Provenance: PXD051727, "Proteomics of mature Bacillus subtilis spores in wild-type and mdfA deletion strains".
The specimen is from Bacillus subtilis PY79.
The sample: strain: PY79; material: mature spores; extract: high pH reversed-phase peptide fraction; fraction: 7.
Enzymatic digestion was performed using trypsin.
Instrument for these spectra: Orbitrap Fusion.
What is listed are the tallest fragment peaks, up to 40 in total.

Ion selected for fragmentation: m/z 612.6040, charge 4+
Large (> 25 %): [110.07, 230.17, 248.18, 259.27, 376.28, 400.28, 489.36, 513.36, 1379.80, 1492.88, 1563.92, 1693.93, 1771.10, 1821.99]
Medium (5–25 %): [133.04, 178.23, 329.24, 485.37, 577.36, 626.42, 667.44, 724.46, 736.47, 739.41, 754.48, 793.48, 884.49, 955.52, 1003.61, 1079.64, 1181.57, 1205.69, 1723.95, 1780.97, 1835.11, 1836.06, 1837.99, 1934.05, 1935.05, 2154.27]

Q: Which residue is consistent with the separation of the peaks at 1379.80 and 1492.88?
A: It works out to 113.08, which fits leucine or isoleucine (L/I) (residue mass 113.08).

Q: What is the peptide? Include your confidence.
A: (+229.16)-VALPGGC(+57.02)AIGSRPIDQHLK(+229.16), very high, 99%

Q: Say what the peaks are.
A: 110.07 -> imm(H), 133.04 -> imm(C(cam)), 230.17 -> whole tag, 329.24 -> b1, 376.28 -> y1, 400.28 -> b2, 485.37 -> a3, 489.36 -> y2, 513.36 -> b3, 626.42 -> y3, 667.44 -> b5, 724.46 -> b6, 736.47 -> y4-H2O, 754.48 -> y4, 884.49 -> b7, 955.52 -> b8, 1079.64 -> y7, 1379.80 -> y10, 1492.88 -> y11, 1563.92 -> y12, 1693.93 -> b15, 1723.95 -> y13, 1780.97 -> y14, 1821.99 -> b16, 1837.99 -> y15, 1935.05 -> y16

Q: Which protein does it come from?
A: UDP-N-acetylglucosamine 1-carboxyvinyltransferase 1 (murAA, P70965), residues 111 to 129.

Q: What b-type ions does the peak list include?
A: b1, b2, b3, b5, b6, b7, b8, b15 and b16.